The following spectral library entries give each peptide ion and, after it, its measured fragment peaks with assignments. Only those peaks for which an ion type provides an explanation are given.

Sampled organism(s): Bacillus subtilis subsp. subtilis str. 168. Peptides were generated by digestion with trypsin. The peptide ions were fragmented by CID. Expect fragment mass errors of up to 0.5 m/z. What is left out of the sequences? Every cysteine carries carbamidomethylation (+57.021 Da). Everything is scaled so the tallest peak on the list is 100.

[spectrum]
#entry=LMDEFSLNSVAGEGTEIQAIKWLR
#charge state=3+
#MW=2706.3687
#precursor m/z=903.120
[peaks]
mz: 751.18 | ab: 20 | annotation: y(13)++; mz: 835.98 | ab: 12 | annotation: y(15)++; mz: 879.57 | ab: 18 | annotation: y(16)++
mz: 936.84 | ab: 59 | annotation: y(17)++; mz: 993.08 | ab: 17 | annotation: y(18)++; mz: 1036.90 | ab: 100 | annotation: y(19)++
mz: 1110.07 | ab: 16 | annotation: y(20)++; mz: 1117.88 | ab: 12 | annotation: b(21)++; mz: 1174.92 | ab: 21 | annotation: y(21)++
mz: 1232.46 | ab: 75 | annotation: y(22)++
ID confidence: confident

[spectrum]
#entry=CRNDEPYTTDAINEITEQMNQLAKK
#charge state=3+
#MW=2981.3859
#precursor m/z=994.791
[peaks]
mz: 546.21 | ab: 41 | annotation: b(4)+; mz: 662.58 | ab: 22 | annotation: b(11)++; mz: 675.42 | ab: 58 | annotation: b(5)+
mz: 701.46 | ab: 36 | annotation: y(6)+; mz: 773.85 | ab: 21 | annotation: y(13)++; mz: 832.44 | ab: 35 | annotation: y(7)+
mz: 840.51 | ab: 46 | annotation: b(14)++; mz: 866.27 | ab: 30 | annotation: y(15)++; mz: 923.44 | ab: 22 | annotation: y(16)++
mz: 960.62 | ab: 35 | annotation: y(8)+; mz: 961.66 | ab: 20 | annotation: y(8)+ 13C; mz: 1089.75 | ab: 32 | annotation: y(9)+
mz: 1137.53 | ab: 17 | annotation: b(9)+; mz: 1190.69 | ab: 100 | annotation: y(10)+; mz: 1191.88 | ab: 58 | annotation: y(10)+ 13C
mz: 1219.27 | ab: 42 | annotation: y(21)++; mz: 1252.59 | ab: 48 | annotation: b(10)+; mz: 1277.06 | ab: 16 | annotation: y(22)++
mz: 1323.61 | ab: 25 | annotation: b(11)+; mz: 1432.87 | ab: 24 | annotation: y(12)+; mz: 1436.66 | ab: 50 | annotation: b(12)+
mz: 1437.75 | ab: 37 | annotation: b(12)+ 13C; mz: 1546.94 | ab: 21 | annotation: y(13)+
ID confidence: confident

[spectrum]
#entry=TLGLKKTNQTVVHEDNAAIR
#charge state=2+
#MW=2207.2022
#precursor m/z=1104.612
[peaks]
mz: 544.36 | ab: 71 | annotation: y(5)+; mz: 545.48 | ab: 10 | annotation: y(5)+ 13C; mz: 641.61 | ab: 21 | annotation: b(6)+
mz: 659.45 | ab: 18 | annotation: y(6)+; mz: 742.59 | ab: 10 | annotation: b(7)+; mz: 788.41 | ab: 31 | annotation: y(7)+
mz: 789.49 | ab: 8 | annotation: y(7)+ 13C; mz: 925.56 | ab: 100 | annotation: y(8)+; mz: 926.63 | ab: 16 | annotation: y(8)+ 13C
mz: 969.31 | ab: 23 | annotation: y(17)++; mz: 984.83 | ab: 12 | annotation: b(9)+; mz: 985.78 | ab: 9 | annotation: b(9)+ 13C
mz: 997.83 | ab: 47 | annotation: y(18)++; mz: 1017.78 | ab: 16 | annotation: b(19)++; mz: 1024.60 | ab: 82 | annotation: y(9)+
mz: 1025.57 | ab: 30 | annotation: y(9)+ 13C; mz: 1123.72 | ab: 27 | annotation: y(10)+; mz: 1124.78 | ab: 8 | annotation: y(10)+ 13C
mz: 1166.89 | ab: 13 | annotation: b(11)-H2O+; mz: 1184.83 | ab: 25 | annotation: b(11)+; mz: 1185.89 | ab: 9 | annotation: b(11)+ 13C
mz: 1224.71 | ab: 30 | annotation: y(11)+; mz: 1225.86 | ab: 7 | annotation: y(11)+ 13C; mz: 1265.86 | ab: 9 | annotation: b(12)-H2O+
mz: 1266.89 | ab: 14 | annotation: b(12)-NH3+; mz: 1283.91 | ab: 38 | annotation: b(12)+; mz: 1284.90 | ab: 14 | annotation: b(12)+ 13C
mz: 1335.74 | ab: 12 | annotation: y(12)-NH3+; mz: 1352.86 | ab: 18 | annotation: y(12)+; mz: 1353.92 | ab: 9 | annotation: y(12)+ 13C
mz: 1420.87 | ab: 21 | annotation: b(13)+; mz: 1466.98 | ab: 45 | annotation: y(13)+; mz: 1467.88 | ab: 13 | annotation: y(13)+ 13C
mz: 1550.10 | ab: 35 | annotation: b(14)+; mz: 1551.07 | ab: 19 | annotation: b(14)+ 13C; mz: 1567.93 | ab: 69 | annotation: y(14)+
mz: 1568.92 | ab: 31 | annotation: y(14)+ 13C; mz: 1664.99 | ab: 45 | annotation: b(15)+; mz: 1666.12 | ab: 23 | annotation: b(15)+ 13C
mz: 1678.04 | ab: 7 | annotation: y(15)-H2O+; mz: 1679.13 | ab: 9 | annotation: y(15)-H2O+ 13C; mz: 1696.05 | ab: 36 | annotation: y(15)+
mz: 1696.99 | ab: 24 | annotation: y(15)+ 13C
ID confidence: confident

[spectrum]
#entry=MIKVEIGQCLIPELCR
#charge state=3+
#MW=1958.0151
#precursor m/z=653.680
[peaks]
mz: 337.80 | ab: 13 | annotation: y(5)++; mz: 448.42 | ab: 3 | annotation: y(3)+; mz: 450.41 | ab: 2 | annotation: b(8)++
mz: 530.42 | ab: 7 | annotation: b(9)++; mz: 577.54 | ab: 4 | annotation: y(4)+; mz: 587.01 | ab: 21 | annotation: b(10)++
mz: 643.55 | ab: 47 | annotation: b(11)++; mz: 674.43 | ab: 100 | annotation: y(5)+; mz: 675.43 | ab: 21 | annotation: y(5)+ 13C
mz: 714.64 | ab: 5 | annotation: b(6)+; mz: 787.51 | ab: 13 | annotation: y(6)+; mz: 788.61 | ab: 3 | annotation: y(6)+ 13C
mz: 858.00 | ab: 3 | annotation: y(14)++; mz: 900.67 | ab: 4 | annotation: y(7)+; mz: 1059.62 | ab: 2 | annotation: b(9)+
mz: 1172.79 | ab: 6 | annotation: b(10)+; mz: 1173.81 | ab: 2 | annotation: b(10)+ 13C; mz: 1285.84 | ab: 5 | annotation: b(11)+
mz: 1286.87 | ab: 2 | annotation: b(11)+ 13C
ID confidence: confident